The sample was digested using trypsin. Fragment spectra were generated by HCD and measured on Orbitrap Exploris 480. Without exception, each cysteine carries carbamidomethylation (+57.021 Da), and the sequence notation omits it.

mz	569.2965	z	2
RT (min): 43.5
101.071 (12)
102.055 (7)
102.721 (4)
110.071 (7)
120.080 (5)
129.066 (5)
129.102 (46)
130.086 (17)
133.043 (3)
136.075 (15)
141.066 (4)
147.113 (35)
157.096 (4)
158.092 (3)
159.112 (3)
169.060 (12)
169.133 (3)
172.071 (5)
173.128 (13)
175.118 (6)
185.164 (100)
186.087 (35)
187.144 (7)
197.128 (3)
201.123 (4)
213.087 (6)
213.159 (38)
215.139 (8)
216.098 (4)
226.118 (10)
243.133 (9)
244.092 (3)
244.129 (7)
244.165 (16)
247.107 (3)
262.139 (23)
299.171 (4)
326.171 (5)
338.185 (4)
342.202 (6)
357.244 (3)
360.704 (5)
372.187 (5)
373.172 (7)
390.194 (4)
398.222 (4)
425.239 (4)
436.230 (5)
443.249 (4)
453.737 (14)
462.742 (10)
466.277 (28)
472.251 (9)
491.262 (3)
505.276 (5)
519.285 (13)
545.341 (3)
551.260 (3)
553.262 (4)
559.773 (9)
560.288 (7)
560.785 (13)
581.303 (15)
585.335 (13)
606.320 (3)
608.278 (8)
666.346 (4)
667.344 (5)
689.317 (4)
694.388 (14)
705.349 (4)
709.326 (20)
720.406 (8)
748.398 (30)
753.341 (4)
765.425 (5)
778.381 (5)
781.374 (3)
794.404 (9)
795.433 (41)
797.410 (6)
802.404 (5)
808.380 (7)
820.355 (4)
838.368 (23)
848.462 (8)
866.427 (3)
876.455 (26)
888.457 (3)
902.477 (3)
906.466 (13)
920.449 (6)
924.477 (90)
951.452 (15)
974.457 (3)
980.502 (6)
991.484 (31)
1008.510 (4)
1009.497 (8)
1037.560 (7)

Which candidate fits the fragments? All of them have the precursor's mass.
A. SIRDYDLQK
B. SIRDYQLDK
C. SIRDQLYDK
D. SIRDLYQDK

D
b and y ions that find a matching peak: 6 for A, 8 for B, 8 for C and 12 for D.

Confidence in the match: confident, 99%
Matched peaks: imm Q (101.07), y1-H2O+ (129.10), y1-NH3+ (130.09), imm Y (136.08), y1+ (147.11), a2+ (173.13), b2+ (201.12), y2-H2O+ (244.13), y2+ (262.14), y3-H2O+ (372.19), y3-NH3+ (373.17), y3+ (390.19), b4+ (472.25), y4+ (553.26), parent-H2O++ (560.29), parent-NH3++ (560.79), b5+ (585.34), y5+ (666.35), a6+ (720.41), b6+ (748.40), y6+ (781.37), a7+ (848.46), b7+ (876.46), y7-NH3+ (920.45), b8-NH3+ (974.46), b8+ (991.48)
Probable co-eluting peptide: VIETIDYRK, 2+, precursor 568.81. Ions: b2+ (213.16), b3+ (342.20), b4+ (443.25), y3+ (466.28), y4+ (581.30), y5+ (694.39), y6+ (795.43), y7+ (924.48), y8+ (1037.56)